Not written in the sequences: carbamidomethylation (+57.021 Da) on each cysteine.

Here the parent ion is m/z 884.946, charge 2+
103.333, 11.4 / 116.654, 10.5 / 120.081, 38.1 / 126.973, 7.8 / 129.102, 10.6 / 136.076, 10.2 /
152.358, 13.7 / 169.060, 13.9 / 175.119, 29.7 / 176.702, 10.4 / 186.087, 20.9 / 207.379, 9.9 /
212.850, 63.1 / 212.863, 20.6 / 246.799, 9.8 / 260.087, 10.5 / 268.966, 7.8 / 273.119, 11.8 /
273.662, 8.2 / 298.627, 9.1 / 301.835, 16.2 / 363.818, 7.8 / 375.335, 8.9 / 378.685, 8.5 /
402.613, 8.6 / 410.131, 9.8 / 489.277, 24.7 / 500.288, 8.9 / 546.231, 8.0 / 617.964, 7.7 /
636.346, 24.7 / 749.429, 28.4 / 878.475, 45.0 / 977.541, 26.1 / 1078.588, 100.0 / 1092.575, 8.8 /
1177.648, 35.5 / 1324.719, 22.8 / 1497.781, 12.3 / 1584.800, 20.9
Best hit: GQSGDFVTVELFGGSLR (firm)
Mods: none
Molecular formula: C78H121N21O26
Monoisotopic mass: 1767.8792 Da
Intensity explained: 57%
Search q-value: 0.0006
Protein match: Contactin-associated protein-like 2 (Cntnap2, A0A2B4SVV2)
Taxon: Stylophora pistillata
Observed mass: 1767.877 Da
Termini: one end was not made by the enzyme
Fragment annotation:
103.333, 11.4 = unassigned / 116.654, 10.5 = unassigned / 120.081, 38.1 = immonium F / 126.973, 7.8 = unassigned / 129.102, 10.6 = unassigned / 136.076, 10.2 = unassigned /
152.358, 13.7 = unassigned / 169.060, 13.9 = b2-NH3 / 175.119, 29.7 = y1 / 176.702, 10.4 = unassigned / 186.087, 20.9 = b2 / 207.379, 9.9 = unassigned /
212.850, 63.1 = unassigned / 212.863, 20.6 = unassigned / 246.799, 9.8 = unassigned / 260.087, 10.5 = internal SGD / 268.966, 7.8 = unassigned / 273.119, 11.8 = b3 /
273.662, 8.2 = unassigned / 298.627, 9.1 = unassigned / 301.835, 16.2 = unassigned / 363.818, 7.8 = unassigned / 375.335, 8.9 = unassigned / 378.685, 8.5 = unassigned /
402.613, 8.6 = unassigned / 410.131, 9.8 = unassigned / 489.277, 24.7 = y5 / 500.288, 8.9 = unassigned / 546.231, 8.0 = unassigned / 617.964, 7.7 = unassigned /
636.346, 24.7 = y6 / 749.429, 28.4 = y7 / 878.475, 45.0 = y8 / 977.541, 26.1 = y9 / 1078.588, 100.0 = y10 / 1092.575, 8.8 = unassigned /
1177.648, 35.5 = y11 / 1324.719, 22.8 = y12 / 1497.781, 12.3 = unassigned / 1584.800, 20.9 = unassigned

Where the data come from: Sample species: Stylophora pistillata. Sample conditions: material: skeleton (cleaned skeletal powder); treatment: BS3 cross-linking; extract: EDTA-soluble skeletal organic matrix. The protease here was trypsin. The mass spectrometer used for acquisition was Q Exactive HF.